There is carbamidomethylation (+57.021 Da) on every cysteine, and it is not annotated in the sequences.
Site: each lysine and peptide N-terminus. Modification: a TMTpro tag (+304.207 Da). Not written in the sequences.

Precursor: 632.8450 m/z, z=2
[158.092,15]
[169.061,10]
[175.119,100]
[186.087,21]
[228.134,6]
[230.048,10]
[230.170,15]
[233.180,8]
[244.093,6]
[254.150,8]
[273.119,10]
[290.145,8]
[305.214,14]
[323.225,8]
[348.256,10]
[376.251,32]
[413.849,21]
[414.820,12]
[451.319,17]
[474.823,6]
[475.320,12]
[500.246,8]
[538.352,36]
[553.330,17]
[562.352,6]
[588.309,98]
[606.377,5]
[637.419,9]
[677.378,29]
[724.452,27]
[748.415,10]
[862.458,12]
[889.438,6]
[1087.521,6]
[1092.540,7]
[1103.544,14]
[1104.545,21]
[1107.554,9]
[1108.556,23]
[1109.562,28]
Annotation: 158.092 = y1-17, 175.119 = y1, 186.087 = internal AN, 228.134 = internal NL, 273.119 = y2-17, 290.145 = y2, 305.214 = intact tag, 348.256 = a1, 376.251 = b1, 475.320 = b2, 500.246 = y4-17, 562.352 = b3, 588.309 = y5, 677.378 = b4, 748.415 = b5, 862.458 = b6, 889.438 = y8
Potential peptides:
1) AVSDANLDR: confident
Modified residues: only the fixed ones
Monoisotopic mass: 1263.6744 Da
Share of listed intensity explained: 55%
Backbone bonds with an ion: 8 of 8
Taxon: Rattus norvegicus
Measured neutral mass: 1263.675 Da
Residues the ladder does not order: none

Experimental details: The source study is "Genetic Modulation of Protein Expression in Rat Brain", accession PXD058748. The sample under study is from Rattus norvegicus. Recorded for this sample: material: whole brain. Digestion protease: trypsin. Instrument and fragmentation method: Orbitrap Fusion, HCD.